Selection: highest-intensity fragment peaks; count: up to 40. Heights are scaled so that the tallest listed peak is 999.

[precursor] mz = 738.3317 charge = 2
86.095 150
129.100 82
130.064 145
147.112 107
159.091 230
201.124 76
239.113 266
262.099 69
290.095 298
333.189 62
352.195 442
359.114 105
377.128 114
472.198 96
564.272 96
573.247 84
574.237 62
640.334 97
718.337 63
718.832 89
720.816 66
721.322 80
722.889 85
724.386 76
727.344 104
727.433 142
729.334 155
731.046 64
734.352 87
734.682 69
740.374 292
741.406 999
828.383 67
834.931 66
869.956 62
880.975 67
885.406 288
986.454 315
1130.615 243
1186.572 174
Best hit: WCSLTGTYSGSWK - 99%
Modified residues: none
Chemical formula: C67H94N16O20S
Matched intensity: 43%
Bond coverage: 9 of 12
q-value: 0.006
Precursor neutral mass: 1474.649 Da
What each peak is: 986.454 (y9) | 290.095 (b2) | 885.406 (y8) | 159.091 (immonium W) | 1186.572 (y11) | 729.334 (prec-H2O++) | 86.095 (immonium L/I) | 377.128 (b3) | 147.112 (y1) | 359.114 (b3-H2O) | 727.344 (y6) | 472.198 (b4-H2O) | 564.272 (y5) | 573.247 (b5-H2O) | 129.100 (y1-H2O) | 201.124 (internal-SL) | 262.099 (a2) | 828.383 (y7) | 333.189 (y2)

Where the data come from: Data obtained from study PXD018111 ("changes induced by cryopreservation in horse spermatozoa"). The sample under study is from Equus caballus. Sample details: material: spermatozoa; method: UHPLC-Q-TOF MS/MS, positive mode. Digestion enzyme: trypsin. Fragmentation mode: CID.